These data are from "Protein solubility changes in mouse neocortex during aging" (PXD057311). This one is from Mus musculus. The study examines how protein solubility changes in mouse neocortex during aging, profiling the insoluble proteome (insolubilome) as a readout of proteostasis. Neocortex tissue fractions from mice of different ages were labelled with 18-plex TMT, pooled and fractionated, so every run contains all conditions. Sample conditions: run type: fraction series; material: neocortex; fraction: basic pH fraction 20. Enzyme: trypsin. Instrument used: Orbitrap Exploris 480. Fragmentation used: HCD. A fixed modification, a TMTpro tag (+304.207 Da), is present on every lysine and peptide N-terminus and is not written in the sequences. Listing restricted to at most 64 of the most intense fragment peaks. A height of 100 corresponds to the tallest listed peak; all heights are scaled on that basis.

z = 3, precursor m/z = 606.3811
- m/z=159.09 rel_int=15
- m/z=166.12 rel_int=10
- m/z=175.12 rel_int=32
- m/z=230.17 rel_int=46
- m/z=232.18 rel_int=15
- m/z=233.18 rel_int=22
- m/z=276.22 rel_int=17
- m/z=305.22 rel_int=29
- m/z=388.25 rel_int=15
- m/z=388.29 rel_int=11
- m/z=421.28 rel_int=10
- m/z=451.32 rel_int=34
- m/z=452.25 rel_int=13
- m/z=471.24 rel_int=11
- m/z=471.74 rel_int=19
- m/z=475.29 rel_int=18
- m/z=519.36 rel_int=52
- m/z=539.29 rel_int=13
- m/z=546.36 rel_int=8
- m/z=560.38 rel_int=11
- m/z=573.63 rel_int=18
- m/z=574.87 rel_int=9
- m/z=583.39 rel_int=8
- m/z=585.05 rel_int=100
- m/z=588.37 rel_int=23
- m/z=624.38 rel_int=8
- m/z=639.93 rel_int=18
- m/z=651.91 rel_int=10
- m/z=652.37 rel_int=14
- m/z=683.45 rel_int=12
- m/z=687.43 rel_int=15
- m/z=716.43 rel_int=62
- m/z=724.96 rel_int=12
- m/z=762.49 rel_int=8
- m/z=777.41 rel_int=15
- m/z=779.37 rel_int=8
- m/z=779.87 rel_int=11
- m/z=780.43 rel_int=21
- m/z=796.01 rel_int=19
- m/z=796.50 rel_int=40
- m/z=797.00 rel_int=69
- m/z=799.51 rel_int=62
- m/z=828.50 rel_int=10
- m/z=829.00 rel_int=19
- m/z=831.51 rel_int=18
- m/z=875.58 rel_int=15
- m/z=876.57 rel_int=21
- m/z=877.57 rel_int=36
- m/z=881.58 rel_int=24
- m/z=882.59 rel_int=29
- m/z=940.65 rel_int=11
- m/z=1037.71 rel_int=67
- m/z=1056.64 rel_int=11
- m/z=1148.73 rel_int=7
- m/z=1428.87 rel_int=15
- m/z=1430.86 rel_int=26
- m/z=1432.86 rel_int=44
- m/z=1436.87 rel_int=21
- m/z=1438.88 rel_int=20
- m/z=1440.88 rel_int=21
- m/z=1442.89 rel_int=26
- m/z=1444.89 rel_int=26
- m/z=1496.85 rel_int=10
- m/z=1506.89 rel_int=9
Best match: M[+15.9949]SIQPGKK
Match probability: 0.99
Modifications: oxidation on M1
Chemical formula: C62[13C]21H144N14[15N]6O21S
Intensity explained: 36%
Bond coverage: 6 of 7
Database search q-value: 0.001
Taxon: Mus musculus
Observed mass: 1816.121 Da
Fragment matches: 585.05 = parent-CH4SO(3+), 1037.71 = y4, 716.43 = b4-CH4SO, 519.36 = y4(2+), 451.32 = y1, 305.22 = whole tag, 588.37 = b3-CH4SO, 780.43 = b4, 475.29 = b2-CH4SO, 639.93 = y6(2+), 652.37 = b3, 452.25 = b1, 539.29 = b2, 683.45 = y7(2+), 940.65 = y3, 574.87 = y5-NH3(2+), 583.39 = y5(2+), 624.38 = a3, 1148.73 = y5-NH3